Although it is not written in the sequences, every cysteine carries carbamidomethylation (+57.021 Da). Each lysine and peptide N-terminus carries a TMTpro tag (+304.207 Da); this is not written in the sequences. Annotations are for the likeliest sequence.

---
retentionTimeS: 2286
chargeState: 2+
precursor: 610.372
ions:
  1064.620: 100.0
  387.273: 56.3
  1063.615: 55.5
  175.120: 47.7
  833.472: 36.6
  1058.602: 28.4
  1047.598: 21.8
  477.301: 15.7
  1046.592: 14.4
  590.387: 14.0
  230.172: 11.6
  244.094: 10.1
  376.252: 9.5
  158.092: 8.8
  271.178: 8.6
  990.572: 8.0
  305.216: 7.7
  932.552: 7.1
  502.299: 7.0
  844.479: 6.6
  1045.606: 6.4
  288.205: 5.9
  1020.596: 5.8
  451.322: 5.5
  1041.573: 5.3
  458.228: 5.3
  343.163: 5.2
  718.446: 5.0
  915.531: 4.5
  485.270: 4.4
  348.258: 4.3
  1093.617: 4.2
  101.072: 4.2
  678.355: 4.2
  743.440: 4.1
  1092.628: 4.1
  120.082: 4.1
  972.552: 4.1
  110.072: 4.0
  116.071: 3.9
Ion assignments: 175.120 y1 +R; 288.205 y2 +L; 387.273 y3 +V; 502.299 y4 +D; 743.440 y6 +IQ; 844.479 y7 +T; 376.252 b1 +A; 477.301 b2 +T; 590.387 b3 +I; 718.446 b4 +Q; 833.472 b5 +D; 932.552 b6 +V; 158.092 y1-NH3; 271.178 y2-NH3; 485.270 y4-NH3; 348.258 a1; 244.094 int(QD); 343.163 int(QDV); 458.228 int(TIQD); 101.072 Imm-Q; 305.216 cleaved tag
Peptide matches:
1) ATIQDVLR: 50%
2) ATLQDVIR: 50%

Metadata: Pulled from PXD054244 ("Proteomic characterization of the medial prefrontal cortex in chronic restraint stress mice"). This sample is of Mus musculus origin. Conditions of this sample: material: medial prefrontal cortex. Protein cleavage by trypsin. Measurements were performed with Orbitrap Fusion Lumos as the instrument.